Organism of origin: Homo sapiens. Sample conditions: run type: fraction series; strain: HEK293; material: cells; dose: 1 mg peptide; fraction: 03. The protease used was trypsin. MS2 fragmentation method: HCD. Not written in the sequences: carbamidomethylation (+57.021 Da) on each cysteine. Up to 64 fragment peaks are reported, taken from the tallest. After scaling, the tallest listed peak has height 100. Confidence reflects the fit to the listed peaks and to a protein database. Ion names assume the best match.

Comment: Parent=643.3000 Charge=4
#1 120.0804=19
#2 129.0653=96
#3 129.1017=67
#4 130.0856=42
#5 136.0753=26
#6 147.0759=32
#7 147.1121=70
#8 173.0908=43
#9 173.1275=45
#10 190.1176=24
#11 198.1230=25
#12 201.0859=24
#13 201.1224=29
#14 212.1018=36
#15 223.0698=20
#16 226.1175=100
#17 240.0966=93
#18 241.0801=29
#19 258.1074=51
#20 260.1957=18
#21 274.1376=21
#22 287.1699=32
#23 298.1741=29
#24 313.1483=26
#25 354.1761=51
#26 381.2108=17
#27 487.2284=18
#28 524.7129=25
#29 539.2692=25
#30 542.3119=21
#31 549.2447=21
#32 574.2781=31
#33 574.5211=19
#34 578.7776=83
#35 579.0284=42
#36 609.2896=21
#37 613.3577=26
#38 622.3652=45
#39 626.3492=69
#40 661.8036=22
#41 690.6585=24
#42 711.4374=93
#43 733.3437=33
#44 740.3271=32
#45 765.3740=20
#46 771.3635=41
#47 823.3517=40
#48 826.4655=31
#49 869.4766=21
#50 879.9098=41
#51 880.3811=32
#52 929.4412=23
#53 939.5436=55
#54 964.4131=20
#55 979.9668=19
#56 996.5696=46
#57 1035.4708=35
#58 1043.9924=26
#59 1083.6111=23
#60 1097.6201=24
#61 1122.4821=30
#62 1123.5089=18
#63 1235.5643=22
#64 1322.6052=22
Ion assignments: y1 +K 147.1121, y5 609.2896, y6 +M 740.3271, y8 +SH 964.4131, y10 +SA 1122.4821, y11 +L 1235.5643, y12 +S 1322.6052, y12++ 661.8036, y13+++ +H 487.2284, y15+++ +AD 549.2447, y16++ +I 879.9098, y17++ +V 929.4412, y18++ +T 979.9668, y19++ +Q 1043.9924, y21++++ +PQ(deam) 579.0284, b2 +EQ 258.1074, y1-H2O 129.1017, y1-NH3 130.0856, b2-H2O 240.0966, b2-NH3 241.0801
Assignment: EQPQ(deam)QTVIADHSLSASHMETTMK [0.45]; else EQPQQTVIADHSLSASHMETTMK picked at isotope +1 [0.35]; else EQPQQ(deam)TVIADHSLSASHMETTMK [0.15]